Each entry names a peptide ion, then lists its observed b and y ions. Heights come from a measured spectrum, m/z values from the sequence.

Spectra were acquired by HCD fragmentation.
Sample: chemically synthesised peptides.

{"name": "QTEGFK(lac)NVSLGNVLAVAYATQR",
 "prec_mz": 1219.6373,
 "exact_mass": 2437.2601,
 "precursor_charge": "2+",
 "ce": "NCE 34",
 "mz": [175.12,230.11,303.18,359.16,404.23,416.18,475.26,563.25,638.33,709.36,763.36,808.43,877.41,879.47,976.47,992.55,1091.62,1205.66,1262.69,1375.77,1462.80,1561.87,1675.91,1876.03],
 "intensity": [196,87,72,24,118,43,214,72,252,580,42,261,20,356,20,395,143,134,734,299,999,278,323,109],
 "ann": ["y1","b2","y2","b3","y3","b4","y4","b5","y5","y6","b6","y7","b7","y8","b8","y9","y10","y11","y12","y13","y14","y15","y16","y17"]}

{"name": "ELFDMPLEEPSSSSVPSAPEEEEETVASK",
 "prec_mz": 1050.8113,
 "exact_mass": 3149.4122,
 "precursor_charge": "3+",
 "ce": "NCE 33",
 "mz": [147.11,234.14,243.13,305.18,505.30,624.29,636.27,751.85,975.44,975.45,1021.47,1104.49,1247.56,1502.69],
 "intensity": [211,148,186,315,134,333,124,316,136,136,129,340,999,859],
 "ann": ["y1","y2","b2","y3","y5","y11^2+","b5","y14^2+","y19^2+","b8","y9","b9","y11","y14"]}

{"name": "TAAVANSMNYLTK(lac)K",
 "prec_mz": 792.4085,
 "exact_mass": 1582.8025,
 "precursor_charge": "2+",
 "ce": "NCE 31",
 "mz": [147.11,173.09,244.13,343.20,347.23,414.23,448.28,561.36,615.31,706.37,724.42,746.35,838.47,969.51,1056.54,1136.54,1170.58,1237.59,1241.62,1340.69],
 "intensity": [917,724,999,127,236,27,362,123,56,164,13,13,76,63,297,97,412,141,210,53],
 "ann": ["y1","b2","b3","b4","y2","b5","y3","y4","b7","y12^2+","y5","b8","y6","y7","y8","b11","y9","b12","y10","y11"]}

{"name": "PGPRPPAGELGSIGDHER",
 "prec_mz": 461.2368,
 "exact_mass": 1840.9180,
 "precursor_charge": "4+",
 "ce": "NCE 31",
 "mz": [155.08,175.12,204.62,205.09,253.15,278.63,304.16,307.14,337.19,363.68,365.70,407.20,408.24,430.22,435.71,441.22,446.55,478.90,486.77,492.25,505.29,513.60,515.28,556.25,556.77,558.79,563.29,582.30,585.28,602.34,613.27,717.85,726.35,730.40,813.38,834.41,859.44,870.41,972.53,983.49],
 "intensity": [344,910,23,28,195,182,225,383,159,92,76,106,195,602,422,350,61,196,189,216,43,45,262,320,226,258,164,163,90,13,999,40,185,123,282,43,342,456,8,33],
 "ann": ["b2","y1","b4^2+","y5^3+","b5^2+","y4^2+","y2","y5^2+","b7^2+","y6^2+","b8^2+","y7^2+","b4","b9^2+","y8^2+","y3","y13^3+","y14^3+","b10^2+","y9^2+","b5","b16^3+","b11^2+","y4","y10^2+","b12^2+","y16^3+","y17^3+","y11^2+","b6","y5","y14^2+","y6","b8","y7","b17^2+","b9","y8","b10","y9"]}

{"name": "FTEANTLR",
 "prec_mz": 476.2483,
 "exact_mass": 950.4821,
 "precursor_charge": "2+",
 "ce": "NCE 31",
 "mz": [175.12,249.12,252.15,288.20,378.17,389.25,402.71,449.20,503.29,563.25,574.33,703.37,804.42],
 "intensity": [203,310,17,102,31,63,25,22,197,7,604,999,497],
 "ann": ["y1","b2","y4^2+","y2","b3","y3","y7^2+","b4","y4","b5","y5","y6","y7"]}

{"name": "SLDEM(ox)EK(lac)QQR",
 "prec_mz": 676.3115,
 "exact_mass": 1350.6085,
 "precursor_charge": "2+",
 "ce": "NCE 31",
 "mz": [175.12,201.12,303.18,316.15,380.70,431.24,445.19,454.22,525.23,576.25,589.26,592.23,631.35,632.80,721.27,760.39,907.43,921.39,1036.47,1151.50],
 "intensity": [999,783,454,422,6,726,101,71,10,25,34,40,530,11,12,363,171,13,41,166],
 "ann": ["y1","b2","y2","b3","y5^2+","y3","b4","y6^2+","b8^2+","y8^2+","b9^2+","b5","y4","y9^2+","b6","y5","y6","b7","y7","y8"]}

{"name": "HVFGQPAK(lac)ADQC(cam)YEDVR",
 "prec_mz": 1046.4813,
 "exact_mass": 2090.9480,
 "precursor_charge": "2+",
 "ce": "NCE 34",
 "mz": [175.12,237.13,274.19,384.20,389.21,441.22,569.28],
 "intensity": [234,977,999,65,101,81,196],
 "ann": ["y1","b2","y2","b3","y3","b4","b5"]}

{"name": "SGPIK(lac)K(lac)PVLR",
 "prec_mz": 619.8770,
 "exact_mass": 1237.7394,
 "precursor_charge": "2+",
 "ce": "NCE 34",
 "mz": [145.06,175.12,242.11,288.20,355.20,387.27,442.78,484.32,499.32,547.85,555.31,576.36,684.44,755.43,884.56,997.64,1094.69],
 "intensity": [160,178,189,55,69,16,60,581,34,446,55,39,668,24,999,257,64],
 "ann": ["b2","y1","b3","y2","b4","y3","y6^2+","y4","y7^2+","y8^2+","b5","y9^2+","y5","b6","y6","y7","y8"]}

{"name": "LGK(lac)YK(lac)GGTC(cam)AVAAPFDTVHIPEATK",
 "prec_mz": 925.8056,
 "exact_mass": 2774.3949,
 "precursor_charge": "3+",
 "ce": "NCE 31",
 "mz": [147.11,171.11,248.16,319.20,371.23,396.22,447.76,498.28,534.29,545.29,590.79,629.33,658.38,675.84,677.85,713.37,734.41,748.89,791.43,795.44,798.43,833.94,848.45,890.93,894.50,992.99,995.55,1021.50,1109.53,1110.58,1116.06,1257.65,1354.70,1425.74,1496.77,1595.84,1666.88],
 "intensity": [105,130,95,167,814,20,57,41,147,999,48,20,232,12,474,183,197,45,83,322,14,3,29,170,70,5,63,53,54,58,3,42,605,90,138,46,16],
 "ann": ["y1","b2","y2","y3","b3","b6^2+","y8^2+","y9^2+","b4","y5","b10^2+","y11^2+","y6","b12^2+","y12^2+","y13^2+","b5","y14^2+","b6","y7","y15^2+","y16^2+","b7","b16^2+","y8","y19^2+","y9","y20^2+","b9","y10","b20^2+","y11","y12","y13","y14","y15","y16"]}

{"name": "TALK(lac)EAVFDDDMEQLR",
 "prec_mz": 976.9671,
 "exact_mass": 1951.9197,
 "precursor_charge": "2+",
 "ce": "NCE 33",
 "mz": [173.09,175.12,286.18,416.26,545.30,676.34,791.37,906.40,1021.43,1168.49,1267.56,1338.60,1467.64],
 "intensity": [248,665,97,171,144,271,168,227,408,999,507,598,599],
 "ann": ["b2","y1","b3","y3","y4","y5","y6","y7","y8","y9","y10","y11","y12"]}

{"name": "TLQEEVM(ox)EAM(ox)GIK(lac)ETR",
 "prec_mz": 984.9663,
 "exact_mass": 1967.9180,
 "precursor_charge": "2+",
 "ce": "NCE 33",
 "mz": [175.12,215.14,276.17,343.20,405.21,472.24,605.33,775.43,922.47,993.50,1122.55,1269.58],
 "intensity": [759,476,984,625,346,268,579,999,330,324,511,915],
 "ann": ["y1","b2","y2","b3","y3","b4","y4","y6","y7","y8","y9","y10"]}

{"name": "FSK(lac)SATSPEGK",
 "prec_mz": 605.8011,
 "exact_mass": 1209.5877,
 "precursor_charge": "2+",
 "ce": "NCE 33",
 "mz": [147.11,204.13,235.11,333.18,430.23,435.22,488.75,504.24,517.26,522.26,532.27,593.29,618.31,689.35,694.34,776.38,781.37,976.49,1063.53],
 "intensity": [28,197,88,31,572,85,123,34,220,26,32,9,244,360,5,999,4,249,185],
 "ann": ["y1","y2","b2","y3","y4","b3","y9^2+","b9^2+","y5","b4","y10^2+","b5","y6","y7","b6","y8","b7","y9","y10"]}

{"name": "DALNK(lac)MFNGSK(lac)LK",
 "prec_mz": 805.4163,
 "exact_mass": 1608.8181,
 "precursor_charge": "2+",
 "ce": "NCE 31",
 "mz": [147.11,187.07,260.20,300.16,373.18,414.20,433.24,460.31,547.34,598.82,604.37,614.31,655.84,675.82,718.41,732.36,745.35,865.48,892.42,996.52,1150.52,1310.68,1350.64],
 "intensity": [461,507,370,473,73,289,56,105,60,33,315,223,142,19,621,34,38,999,106,834,13,180,26],
 "ann": ["y1","b2","y2","b3","b6^2+","b4","y7^2+","y3","y4","y9^2+","y5","b5","y10^2+","b11^2+","y6","b12^2+","b6","y7","b7","y8","b10","y10","b11"]}